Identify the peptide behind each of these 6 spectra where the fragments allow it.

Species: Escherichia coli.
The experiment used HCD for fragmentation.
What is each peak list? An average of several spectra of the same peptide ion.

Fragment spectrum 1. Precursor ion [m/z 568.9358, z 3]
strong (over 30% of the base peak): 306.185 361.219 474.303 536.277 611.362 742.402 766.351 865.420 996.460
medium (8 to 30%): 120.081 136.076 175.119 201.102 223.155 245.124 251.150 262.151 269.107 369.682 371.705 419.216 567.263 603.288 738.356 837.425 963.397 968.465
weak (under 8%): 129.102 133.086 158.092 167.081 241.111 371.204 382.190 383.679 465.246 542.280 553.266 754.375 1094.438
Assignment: VDRYS(ph)YVMHLVSR, probability 99%
Elemental formula: C72H114N21O23PS
Matched peaks: Imm-Y (136.08), y1-NH3 (158.09), y1 (175.12), internal HL-CO (223.16), internal MH-CO (241.11), y2-NH3 (245.12), internal HL (251.15), y2 (262.15), internal MH (269.11), y5++ (306.19), y3 (361.22), b3 (371.20), y6++ (371.71), internal MHL (382.19), b6-H3PO4++ (383.68), y4 (474.30), precursor-H3PO4+++ (536.28), b9-H3PO4++ (567.26), b5-H3PO4 (603.29), y5 (611.36), y6 (742.40), y12-H3PO4++ (754.38), b6-H3PO4 (766.35), b7-H3PO4 (865.42), b7 (963.40), b8-H3PO4 (996.46), b8 (1094.44)

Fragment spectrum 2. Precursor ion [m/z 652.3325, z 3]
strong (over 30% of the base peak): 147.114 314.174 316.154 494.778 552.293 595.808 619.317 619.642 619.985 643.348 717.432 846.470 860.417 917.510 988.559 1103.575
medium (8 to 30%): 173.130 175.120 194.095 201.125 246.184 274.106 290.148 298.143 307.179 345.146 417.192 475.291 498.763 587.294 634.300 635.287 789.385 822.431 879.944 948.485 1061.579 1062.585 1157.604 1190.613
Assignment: VPN(deam)GKNLDAGKAGVEVDDR, probability 85%; another sequence or form, probability 15%
Elemental formula: C81H135N25O31
Matched peaks: y1 (175.12), y2 (290.15), y18+++ (619.32), y18+++ iso1 (619.64), y18+++ iso2 (619.99), y7 (789.39), y16++ (822.43), y8 (860.42), y17++ (879.94)

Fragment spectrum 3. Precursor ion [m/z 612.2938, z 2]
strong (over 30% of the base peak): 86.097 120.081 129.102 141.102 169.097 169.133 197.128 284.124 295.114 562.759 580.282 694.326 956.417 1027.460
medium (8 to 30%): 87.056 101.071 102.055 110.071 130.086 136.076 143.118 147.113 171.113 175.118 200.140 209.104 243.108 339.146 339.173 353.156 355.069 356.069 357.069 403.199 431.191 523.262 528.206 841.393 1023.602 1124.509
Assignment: VPADFNGGSFGR, probability 99%
Elemental formula: C54H78N16O17
Matched peaks: Imm-N (87.06), Imm-F (120.08), internal PA-CO (141.10), internal PA (169.10), a2 (169.13), y1 (175.12), b2 (197.13), internal PAD (284.12), internal PADF (431.19), y5 (523.26), y11++ (562.76), y6 (580.28), y7 (694.33), y8 (841.39), y9 (956.42), y10 (1027.46), y11 (1124.51)

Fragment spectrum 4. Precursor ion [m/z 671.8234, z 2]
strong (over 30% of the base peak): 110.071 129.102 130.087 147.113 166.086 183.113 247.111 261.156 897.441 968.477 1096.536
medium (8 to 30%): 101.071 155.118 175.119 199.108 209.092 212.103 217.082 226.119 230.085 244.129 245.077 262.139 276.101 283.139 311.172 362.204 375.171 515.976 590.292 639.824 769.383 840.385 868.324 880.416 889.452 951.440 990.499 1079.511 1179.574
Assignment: VM(ox)QAQGSQLTNK and a sodium ion in place of a proton (+21.982 Da), position not fixed by the fragments, probability 90%
Matched peaks: Imm-Q (101.07), b2-CH4SO (183.11), b2 (247.11), y2 (283.14), b3-CH4SO (311.17), b3 (375.17), precursor-CH4SO++ (639.82), y7 (769.38), y8-NH3 (880.42), y8 (897.44), y9 (968.48), y10-NH3 (1079.51), y10 (1096.54), y11-CH4SO (1179.57)

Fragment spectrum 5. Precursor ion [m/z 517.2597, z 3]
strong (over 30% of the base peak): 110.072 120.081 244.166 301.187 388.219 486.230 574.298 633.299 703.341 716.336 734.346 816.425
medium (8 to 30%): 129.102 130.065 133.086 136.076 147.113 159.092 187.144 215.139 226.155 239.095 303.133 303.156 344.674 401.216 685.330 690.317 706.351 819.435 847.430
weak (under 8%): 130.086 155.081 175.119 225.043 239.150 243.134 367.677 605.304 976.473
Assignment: VRDDFTLEWSGPK, probability 99%
Elemental formula: C70H104N18O22
Matched peaks: b2-NH3++ (120.08), y1-H2O (129.10), y1-NH3 (130.09), y1 (147.11), internal GP (155.08), Imm-W (159.09), internal TL-CO (187.14), internal TL (215.14), y2-H2O (226.16), b2-NH3 (239.15), internal LE (243.13), y2 (244.17), y3 (301.19), b6++ (367.68), y4 (388.22), b4 (486.23), y5 (574.30), a5 (605.30), b5 (633.30), y6-H2O (685.33), y6 (703.34), a6 (706.35), b6-H2O (716.34), b6 (734.35), y7 (816.43), a7 (819.44), b7 (847.43), b8 (976.47)

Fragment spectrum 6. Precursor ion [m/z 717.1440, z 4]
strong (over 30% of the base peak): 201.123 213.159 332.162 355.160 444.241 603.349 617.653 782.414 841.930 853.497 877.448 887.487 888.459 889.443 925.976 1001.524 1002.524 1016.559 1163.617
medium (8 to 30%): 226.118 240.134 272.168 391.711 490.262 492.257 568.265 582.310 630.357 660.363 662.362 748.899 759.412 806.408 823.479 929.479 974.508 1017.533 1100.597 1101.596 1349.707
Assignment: VIAPYPLSTPVADIAAQALSPQGIVAM(ox)R, probability 60%; another sequence or form, probability 40%
Matched peaks: b2 (213.16), y8++ (444.24), y4 (492.26), y6 (662.36), b8-H2O (823.48), y8 (887.49), y9 (974.51)